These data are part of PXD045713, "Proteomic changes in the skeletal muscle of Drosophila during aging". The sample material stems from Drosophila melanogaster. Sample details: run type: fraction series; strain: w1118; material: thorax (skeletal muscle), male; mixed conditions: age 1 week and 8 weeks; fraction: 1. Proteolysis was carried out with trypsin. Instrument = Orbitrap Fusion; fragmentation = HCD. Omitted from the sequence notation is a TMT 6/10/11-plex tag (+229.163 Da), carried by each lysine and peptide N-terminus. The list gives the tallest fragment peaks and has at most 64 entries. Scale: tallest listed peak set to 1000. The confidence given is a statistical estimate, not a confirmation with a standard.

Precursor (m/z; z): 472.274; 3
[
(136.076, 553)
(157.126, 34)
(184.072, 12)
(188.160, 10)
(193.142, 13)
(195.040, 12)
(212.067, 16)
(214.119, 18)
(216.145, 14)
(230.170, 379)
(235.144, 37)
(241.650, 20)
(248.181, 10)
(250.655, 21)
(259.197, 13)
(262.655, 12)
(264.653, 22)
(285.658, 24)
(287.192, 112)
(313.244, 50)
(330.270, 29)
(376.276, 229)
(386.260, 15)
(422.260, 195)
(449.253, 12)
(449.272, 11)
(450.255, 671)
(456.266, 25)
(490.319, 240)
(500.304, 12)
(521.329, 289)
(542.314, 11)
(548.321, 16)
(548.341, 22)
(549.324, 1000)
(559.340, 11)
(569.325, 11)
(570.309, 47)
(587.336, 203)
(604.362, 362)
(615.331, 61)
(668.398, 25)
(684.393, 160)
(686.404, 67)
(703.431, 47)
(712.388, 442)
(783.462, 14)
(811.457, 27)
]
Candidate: GYVYVNNK
Match probability: 99%
Explained intensity: 89%; Backbone bonds with an ion: 7 of 7; Organism: Drosophila melanogaster; Precursor neutral mass: 1413.800 Da; Stretches of unproven order: none
Labelled peaks:
mz,ion
376.276,y1
490.319,y2
604.362,y3
703.431,y4
287.192,b1
450.255,b2
549.324,b3
712.388,b4
811.457,b5
587.336,y3-NH3
686.404,y4-NH3
259.197,a1
422.260,a2
521.329,a3
684.393,a4
783.462,a5
214.119,internal VN
136.076,imm(Y)
230.170,intact tag